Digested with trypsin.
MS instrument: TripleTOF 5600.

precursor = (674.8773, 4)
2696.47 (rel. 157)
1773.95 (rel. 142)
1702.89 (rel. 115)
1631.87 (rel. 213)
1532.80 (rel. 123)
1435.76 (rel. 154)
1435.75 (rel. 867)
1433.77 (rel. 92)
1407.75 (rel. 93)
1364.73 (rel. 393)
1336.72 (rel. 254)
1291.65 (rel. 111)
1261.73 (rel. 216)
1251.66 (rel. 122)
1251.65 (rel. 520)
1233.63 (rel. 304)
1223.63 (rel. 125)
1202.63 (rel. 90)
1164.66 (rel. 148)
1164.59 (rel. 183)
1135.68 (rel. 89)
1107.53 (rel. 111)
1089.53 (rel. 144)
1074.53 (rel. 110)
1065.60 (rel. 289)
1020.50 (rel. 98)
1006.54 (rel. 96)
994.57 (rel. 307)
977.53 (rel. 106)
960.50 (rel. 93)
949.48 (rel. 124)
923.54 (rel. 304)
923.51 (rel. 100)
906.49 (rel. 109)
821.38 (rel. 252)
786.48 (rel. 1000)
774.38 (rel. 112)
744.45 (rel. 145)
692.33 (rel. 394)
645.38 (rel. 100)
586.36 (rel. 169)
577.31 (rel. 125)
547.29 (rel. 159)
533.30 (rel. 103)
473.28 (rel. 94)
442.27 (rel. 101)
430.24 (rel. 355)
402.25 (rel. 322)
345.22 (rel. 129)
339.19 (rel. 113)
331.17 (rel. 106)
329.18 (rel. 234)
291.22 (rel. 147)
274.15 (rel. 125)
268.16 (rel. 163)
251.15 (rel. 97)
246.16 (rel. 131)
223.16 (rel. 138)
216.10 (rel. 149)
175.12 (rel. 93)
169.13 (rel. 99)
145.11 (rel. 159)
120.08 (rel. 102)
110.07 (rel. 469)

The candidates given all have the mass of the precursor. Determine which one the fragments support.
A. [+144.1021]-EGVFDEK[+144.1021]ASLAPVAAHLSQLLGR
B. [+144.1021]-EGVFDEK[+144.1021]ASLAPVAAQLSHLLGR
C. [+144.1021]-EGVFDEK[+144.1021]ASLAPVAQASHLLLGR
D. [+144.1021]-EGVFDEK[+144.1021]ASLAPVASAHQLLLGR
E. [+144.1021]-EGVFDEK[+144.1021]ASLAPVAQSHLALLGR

(A)

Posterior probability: 0.99
Fragment matches:
  110.07 immonium H
  120.08 immonium F
  145.11 whole tag
  175.12 y1
  246.16 a1
  251.15 HL internal
  268.16 APV internal
  274.15 b1
  329.18 LSQ internal
  331.17 b2
  345.22 y3
  402.25 a3
  430.24 b3
  533.30 y10^2
  547.29 b7^2
  577.31 b4
  586.36 y5
  692.33 b5
  786.48 y7
  821.38 b6
  923.54 y8
  994.57 y9
  1065.60 y10
  1164.59 b8
  1233.63 b9-H2O
  1251.65 b9
  1261.73 y12
  1336.72 a10
  1364.73 b10
  1435.76 b11
  1532.80 b12
  1631.87 b13
  1702.89 b14
  1773.95 b15